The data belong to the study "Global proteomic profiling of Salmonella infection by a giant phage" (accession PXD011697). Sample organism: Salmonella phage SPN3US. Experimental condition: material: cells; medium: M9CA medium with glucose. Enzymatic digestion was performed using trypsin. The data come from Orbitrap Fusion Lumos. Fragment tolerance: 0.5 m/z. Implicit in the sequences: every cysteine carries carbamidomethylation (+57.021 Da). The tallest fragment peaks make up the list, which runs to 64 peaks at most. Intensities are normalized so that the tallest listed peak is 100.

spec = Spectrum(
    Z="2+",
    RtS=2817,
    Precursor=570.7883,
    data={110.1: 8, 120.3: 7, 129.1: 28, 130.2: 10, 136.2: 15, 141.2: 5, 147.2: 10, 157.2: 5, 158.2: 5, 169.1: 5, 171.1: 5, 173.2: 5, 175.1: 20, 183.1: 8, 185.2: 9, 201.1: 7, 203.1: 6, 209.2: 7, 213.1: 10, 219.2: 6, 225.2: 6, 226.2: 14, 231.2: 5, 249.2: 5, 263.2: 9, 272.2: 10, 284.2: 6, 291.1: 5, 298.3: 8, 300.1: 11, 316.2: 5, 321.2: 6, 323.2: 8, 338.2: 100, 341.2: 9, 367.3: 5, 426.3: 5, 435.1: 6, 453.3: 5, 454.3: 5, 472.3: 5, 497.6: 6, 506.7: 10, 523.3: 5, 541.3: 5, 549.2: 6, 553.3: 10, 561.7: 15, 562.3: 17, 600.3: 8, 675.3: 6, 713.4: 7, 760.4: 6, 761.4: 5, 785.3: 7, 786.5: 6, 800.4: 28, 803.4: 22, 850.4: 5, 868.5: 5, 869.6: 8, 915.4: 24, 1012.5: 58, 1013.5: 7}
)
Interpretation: KPDSLFDYR (prob. 0.65); else KPDSIFDYR (prob. 0.35)
I/L variants: identical fragment masses.
Annotated peaks for the first candidate:
175.1  y1
338.2  y2
453.3  y3
600.3  y4
713.4  y5
800.4  y6
915.4  y7
1012.5  y8
506.7  y8(2+)
226.2  b2
341.2  b3
541.3  b5
803.4  b7
157.2  y1-H2O
321.2  y2-NH3
209.2  b2-NH3
323.2  b3-H2O
523.3  b5-H2O
785.3  b7-H2O
561.7  precursor-H2O(2+)
120.3  Imm-F
136.2  Imm-Y
1013.5  y8 13C